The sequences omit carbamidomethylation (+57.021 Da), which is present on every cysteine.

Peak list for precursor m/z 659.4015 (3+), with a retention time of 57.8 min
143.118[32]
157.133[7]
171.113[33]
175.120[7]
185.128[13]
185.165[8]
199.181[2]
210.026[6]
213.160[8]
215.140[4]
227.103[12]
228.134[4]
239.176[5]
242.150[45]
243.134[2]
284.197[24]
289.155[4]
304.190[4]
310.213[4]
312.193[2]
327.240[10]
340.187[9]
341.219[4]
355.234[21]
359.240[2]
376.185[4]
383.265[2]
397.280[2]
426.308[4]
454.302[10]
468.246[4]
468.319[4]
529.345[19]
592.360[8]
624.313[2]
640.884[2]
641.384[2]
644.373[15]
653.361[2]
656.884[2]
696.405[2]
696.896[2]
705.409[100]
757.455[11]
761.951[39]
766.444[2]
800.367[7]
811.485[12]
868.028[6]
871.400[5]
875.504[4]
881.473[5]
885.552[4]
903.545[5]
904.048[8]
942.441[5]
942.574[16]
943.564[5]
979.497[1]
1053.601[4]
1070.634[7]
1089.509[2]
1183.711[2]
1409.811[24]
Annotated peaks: y_13++ (705.409), b_3 (242.150), y_14++ (761.951), b_2 (171.113), a_2 (143.118), y_13 (1409.811), int. VAL (284.197), b_4 (355.234), y_5 (529.345), y_9 (942.574), y_6 (644.373), int. AL (185.128), y_15++ (811.485), int. PE (227.103), y_7 (757.455), a_4 (327.240), b_5 (454.302), int. IPE (340.187), int. LV (213.160), y_17++ iso1 (904.048), y_11++ (592.360), int. LV-CO (185.165), y_10 (1070.634), int. AL-CO (157.133), y_1 (175.120), y_16++ (868.028), y_17++ (903.545), int. PELQ (468.246), y_8 (885.552), a_5 (426.308), int. EL-CO (215.140), int. VIP (310.213), y_10-NH3 (1053.601), y_13-NH3++ (696.896), y_13-H2O++ (696.405), y_3 (359.240), y_11 (1183.711), y_12++ (656.884), int. PELQGK (653.361), int. EL (243.134), int. VALV (383.265), int. ALVI (397.280)
ID: AVALVIPELQGKLN(+0.98)GIALR - 99%
Calculated mass: 1975.1830 Da; Intensity explained: 87%; Bond coverage: 15 of 18; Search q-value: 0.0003; From protein: Glyceraldehyde-3-phosphate dehydrogenase 2 (gap2, P80505); Position in protein: 217-235; Order taken from the database: A1-V2, G15-I16, A17-L18

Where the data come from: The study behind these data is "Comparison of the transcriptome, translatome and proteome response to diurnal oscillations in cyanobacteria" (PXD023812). Taxonomy: Synechocystis sp. PCC 6803 substr. GT-I. Experimental condition: strain: PCC 6803 substrain GT-I; material: cells; medium: BG-11; setting: turbidostat photobioreactor, artificial day-night light regime, 7% CO2. Protease used: trypsin. MS/MS on Q Exactive HF, fragmentation by HCD.